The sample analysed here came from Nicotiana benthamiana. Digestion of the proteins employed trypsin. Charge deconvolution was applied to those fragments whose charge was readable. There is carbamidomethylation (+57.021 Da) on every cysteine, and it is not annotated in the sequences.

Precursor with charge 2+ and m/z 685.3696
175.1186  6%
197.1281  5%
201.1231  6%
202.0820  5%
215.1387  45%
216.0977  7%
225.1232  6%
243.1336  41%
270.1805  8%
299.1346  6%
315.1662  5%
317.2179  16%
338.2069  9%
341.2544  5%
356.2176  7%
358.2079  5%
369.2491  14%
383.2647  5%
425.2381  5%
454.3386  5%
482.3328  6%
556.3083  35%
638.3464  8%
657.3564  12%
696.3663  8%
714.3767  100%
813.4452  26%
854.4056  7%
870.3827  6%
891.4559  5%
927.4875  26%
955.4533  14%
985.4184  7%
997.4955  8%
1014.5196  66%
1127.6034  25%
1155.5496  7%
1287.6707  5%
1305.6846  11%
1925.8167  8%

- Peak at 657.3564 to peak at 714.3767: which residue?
  Here the gap is 57.0203, a match for glycine (G) with its residue mass of 57.0215.

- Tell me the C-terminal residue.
  The residue is lysine (K).

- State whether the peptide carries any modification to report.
  Nope.

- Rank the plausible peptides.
  EIISNVGTPTGGPK
Chance of being right: 99%

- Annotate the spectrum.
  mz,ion
358.2079,y4
556.3083,y6
657.3564,y7
714.3767,y8
813.4452,y9
927.4875,y10
1014.5196,y11
1127.6034,y12
243.1336,b2
356.2176,b3
997.4955,y11-NH3
225.1232,b2-H2O
338.2069,b3-H2O
425.2381,b4-H2O
638.3464,b6-H2O
215.1387,a2
201.1231,int(IS)
202.0820,int(SN)
216.0977,int(TGG)
315.1662,int(ISN)

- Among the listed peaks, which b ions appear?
  b2 and b3.

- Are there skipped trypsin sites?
  There are none.

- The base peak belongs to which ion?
  The identity of the m/z 714.3767 peak is y8: the last 8 residues (GTPTGGPK), charge 1+.